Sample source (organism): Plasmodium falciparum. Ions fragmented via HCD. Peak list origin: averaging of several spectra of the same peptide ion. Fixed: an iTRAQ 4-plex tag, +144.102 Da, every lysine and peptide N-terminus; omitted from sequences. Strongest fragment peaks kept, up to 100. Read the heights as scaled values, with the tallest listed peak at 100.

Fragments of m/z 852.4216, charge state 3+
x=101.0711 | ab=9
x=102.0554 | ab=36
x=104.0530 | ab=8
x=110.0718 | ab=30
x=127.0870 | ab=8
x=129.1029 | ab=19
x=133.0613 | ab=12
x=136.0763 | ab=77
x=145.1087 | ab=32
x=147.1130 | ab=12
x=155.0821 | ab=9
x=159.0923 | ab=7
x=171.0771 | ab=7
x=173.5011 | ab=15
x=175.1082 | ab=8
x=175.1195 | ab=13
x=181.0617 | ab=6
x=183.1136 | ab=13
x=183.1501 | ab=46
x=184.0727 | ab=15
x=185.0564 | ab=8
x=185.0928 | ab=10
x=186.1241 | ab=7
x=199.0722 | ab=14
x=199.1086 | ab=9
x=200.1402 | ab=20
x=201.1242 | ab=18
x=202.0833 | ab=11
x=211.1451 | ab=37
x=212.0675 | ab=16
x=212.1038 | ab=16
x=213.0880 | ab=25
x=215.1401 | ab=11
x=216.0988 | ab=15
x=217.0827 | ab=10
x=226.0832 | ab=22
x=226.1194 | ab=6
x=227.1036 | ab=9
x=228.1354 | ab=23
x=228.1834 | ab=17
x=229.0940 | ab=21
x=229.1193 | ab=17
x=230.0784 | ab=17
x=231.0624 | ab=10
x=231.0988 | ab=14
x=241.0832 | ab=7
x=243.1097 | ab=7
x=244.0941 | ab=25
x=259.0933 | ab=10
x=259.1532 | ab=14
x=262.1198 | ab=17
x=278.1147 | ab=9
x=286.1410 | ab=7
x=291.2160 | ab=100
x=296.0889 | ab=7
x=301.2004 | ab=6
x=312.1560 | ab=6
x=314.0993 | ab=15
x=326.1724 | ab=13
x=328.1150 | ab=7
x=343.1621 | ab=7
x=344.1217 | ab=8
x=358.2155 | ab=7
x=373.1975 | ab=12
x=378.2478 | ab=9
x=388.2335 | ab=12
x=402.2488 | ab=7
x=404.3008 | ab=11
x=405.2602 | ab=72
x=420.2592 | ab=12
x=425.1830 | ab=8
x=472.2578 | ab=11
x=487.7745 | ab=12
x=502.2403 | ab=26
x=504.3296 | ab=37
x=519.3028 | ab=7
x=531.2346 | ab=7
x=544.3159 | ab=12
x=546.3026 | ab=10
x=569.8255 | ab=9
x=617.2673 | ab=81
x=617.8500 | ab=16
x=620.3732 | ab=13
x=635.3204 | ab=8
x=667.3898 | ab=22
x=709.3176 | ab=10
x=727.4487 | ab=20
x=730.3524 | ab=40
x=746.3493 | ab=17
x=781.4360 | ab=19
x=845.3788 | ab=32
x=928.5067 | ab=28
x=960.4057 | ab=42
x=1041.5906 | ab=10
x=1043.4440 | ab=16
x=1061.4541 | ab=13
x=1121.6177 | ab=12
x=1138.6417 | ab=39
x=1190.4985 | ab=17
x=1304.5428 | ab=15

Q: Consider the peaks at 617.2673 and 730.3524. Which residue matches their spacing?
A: Here the gap is 113.0851, a match for leucine or isoleucine (L/I) with its residue mass of 113.0841.

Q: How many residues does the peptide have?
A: 19 amino acid residues.

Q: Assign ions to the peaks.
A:
ion	m/z
y1	291.2160
y2	405.2602
y3	504.3296
y4	667.3898
y5	781.4360
y6	928.5067
y7	1041.5906
y8	1138.6417
y8^2+	569.8255
b1	259.1532
b2	373.1975
b3	502.2403
b4	617.2673
b5	730.3524
b6	845.3788
b7	960.4057
b8	1061.4541
b9	1190.4985
b10	1304.5428
y2-NH3	388.2335
y8-NH3	1121.6177
y9-NH3^2+	617.8500
b8-H2O	1043.4440
int(LP-CO)	183.1501
int(DT-H2O)	199.0722
int(NL-CO)	200.1402
int(DI-CO)	201.1242
int(LP)	211.1451
int(TE-H2O)	213.0880
int(NE-CO)	216.0988
int(DT)	217.0827
int(NE-H2O)	226.0832
int(NL)	228.1354
int(DI)	229.1193
int(DD)	231.0624
int(TE)	231.0988
int(NE)	244.0941
int(FN)	262.1198
int(NY)	278.1147
int(PLF)	358.2155
int(FNY)	425.1830
int(PLFN)	472.2578
int(PLFNY)	635.3204
E immonium	102.0554
Y immonium	136.0763
intact tag	145.1087

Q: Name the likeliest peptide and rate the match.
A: NNEDIDDTENLPLFNYVNK (confident)